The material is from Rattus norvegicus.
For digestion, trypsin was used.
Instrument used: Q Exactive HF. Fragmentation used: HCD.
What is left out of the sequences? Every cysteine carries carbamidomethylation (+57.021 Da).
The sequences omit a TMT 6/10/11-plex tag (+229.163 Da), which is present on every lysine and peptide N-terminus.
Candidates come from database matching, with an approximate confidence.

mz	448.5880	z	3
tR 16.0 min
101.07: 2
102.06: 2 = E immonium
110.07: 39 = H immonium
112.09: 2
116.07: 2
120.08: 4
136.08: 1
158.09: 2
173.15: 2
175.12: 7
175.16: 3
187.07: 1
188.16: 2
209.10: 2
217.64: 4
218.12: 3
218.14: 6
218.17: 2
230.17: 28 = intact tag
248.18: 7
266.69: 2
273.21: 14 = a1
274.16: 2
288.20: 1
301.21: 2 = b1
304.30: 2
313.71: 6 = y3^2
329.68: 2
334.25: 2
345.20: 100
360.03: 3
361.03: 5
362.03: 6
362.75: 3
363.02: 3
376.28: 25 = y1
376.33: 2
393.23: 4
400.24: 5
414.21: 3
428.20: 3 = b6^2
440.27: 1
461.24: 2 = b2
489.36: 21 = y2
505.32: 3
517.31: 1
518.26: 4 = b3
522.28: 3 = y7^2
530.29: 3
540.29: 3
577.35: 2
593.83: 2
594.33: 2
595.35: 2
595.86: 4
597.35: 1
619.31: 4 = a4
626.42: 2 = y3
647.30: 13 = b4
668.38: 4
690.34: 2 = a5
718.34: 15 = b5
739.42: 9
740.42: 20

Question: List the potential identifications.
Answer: ACGEAHLK
Probability: 0.99

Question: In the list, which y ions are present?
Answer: y1, y2, y3 and y7.

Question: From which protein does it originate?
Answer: deoxyribose-phosphate aldolase (Dera, F1M1H0), residues 181 to 188.

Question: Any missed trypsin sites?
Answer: None were missed.